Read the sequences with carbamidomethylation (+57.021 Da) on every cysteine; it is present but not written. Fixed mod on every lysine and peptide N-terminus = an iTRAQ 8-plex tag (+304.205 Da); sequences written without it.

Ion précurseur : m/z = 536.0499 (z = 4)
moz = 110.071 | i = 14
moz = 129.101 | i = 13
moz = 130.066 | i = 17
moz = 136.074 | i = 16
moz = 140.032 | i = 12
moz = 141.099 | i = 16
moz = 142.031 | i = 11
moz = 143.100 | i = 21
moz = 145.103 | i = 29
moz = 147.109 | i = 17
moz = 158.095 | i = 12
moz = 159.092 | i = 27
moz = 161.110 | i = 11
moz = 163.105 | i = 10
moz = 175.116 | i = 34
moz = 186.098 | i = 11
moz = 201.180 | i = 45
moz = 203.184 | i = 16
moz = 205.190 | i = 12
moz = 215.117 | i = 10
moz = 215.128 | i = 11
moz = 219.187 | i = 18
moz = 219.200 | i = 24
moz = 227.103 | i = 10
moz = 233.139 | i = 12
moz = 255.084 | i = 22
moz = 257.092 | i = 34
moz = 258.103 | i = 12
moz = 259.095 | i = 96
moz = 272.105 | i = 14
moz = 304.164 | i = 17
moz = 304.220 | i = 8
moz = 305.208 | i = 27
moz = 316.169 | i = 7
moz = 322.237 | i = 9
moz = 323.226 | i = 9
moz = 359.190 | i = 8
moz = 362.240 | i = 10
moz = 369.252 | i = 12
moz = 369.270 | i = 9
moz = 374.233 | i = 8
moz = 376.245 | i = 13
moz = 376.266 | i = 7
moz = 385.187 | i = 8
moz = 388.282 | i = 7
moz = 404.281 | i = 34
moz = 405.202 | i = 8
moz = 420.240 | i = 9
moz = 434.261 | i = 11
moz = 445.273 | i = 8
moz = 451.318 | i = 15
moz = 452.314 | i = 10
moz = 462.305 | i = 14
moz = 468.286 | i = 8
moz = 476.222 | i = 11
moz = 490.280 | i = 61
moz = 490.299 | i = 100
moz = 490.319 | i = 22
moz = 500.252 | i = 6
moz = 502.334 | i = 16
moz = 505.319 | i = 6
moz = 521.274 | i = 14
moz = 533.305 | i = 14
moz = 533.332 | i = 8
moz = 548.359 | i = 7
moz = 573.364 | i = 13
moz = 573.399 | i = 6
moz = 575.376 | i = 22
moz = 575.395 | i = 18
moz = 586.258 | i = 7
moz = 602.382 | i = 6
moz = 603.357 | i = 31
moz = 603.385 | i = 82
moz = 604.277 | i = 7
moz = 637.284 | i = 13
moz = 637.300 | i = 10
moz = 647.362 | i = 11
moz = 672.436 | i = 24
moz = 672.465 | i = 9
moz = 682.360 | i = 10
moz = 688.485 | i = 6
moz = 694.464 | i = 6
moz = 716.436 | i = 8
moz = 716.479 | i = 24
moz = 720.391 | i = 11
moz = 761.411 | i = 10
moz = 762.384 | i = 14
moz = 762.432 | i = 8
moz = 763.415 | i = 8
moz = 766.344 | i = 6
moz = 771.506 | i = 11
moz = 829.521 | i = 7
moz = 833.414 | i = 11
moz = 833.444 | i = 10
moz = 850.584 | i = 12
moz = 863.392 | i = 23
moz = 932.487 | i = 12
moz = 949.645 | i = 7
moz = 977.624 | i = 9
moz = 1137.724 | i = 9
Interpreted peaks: [(175.12, "y1"), (304.16, "y2"), (637.30, "y5"), (766.34, "y6"), (863.39, "y7"), (850.58, "b2"), (490.32, "b3++"), (158.10, "y1-NH3"), (159.09, "imm(W)")]
Sequence: KLEWLPEGFEER
ID confidence: probable, 90%
Not ruled out: none in contention
Theoretical neutral mass: 2140.1778 Da
Error: -3.4 ppm
Share of listed intensity explained: 10%
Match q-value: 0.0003
Measured neutral mass: 2140.170 Da

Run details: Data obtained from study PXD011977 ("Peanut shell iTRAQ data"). Source organism: Arachis hypogaea. The sample: run type: fraction series; material: shell; extract: high-pH reversed-phase peptide fraction; itraq channels: mixed treatment conditions. The protein sample was treated with trypsin for digestion. The data come from TripleTOF 5600.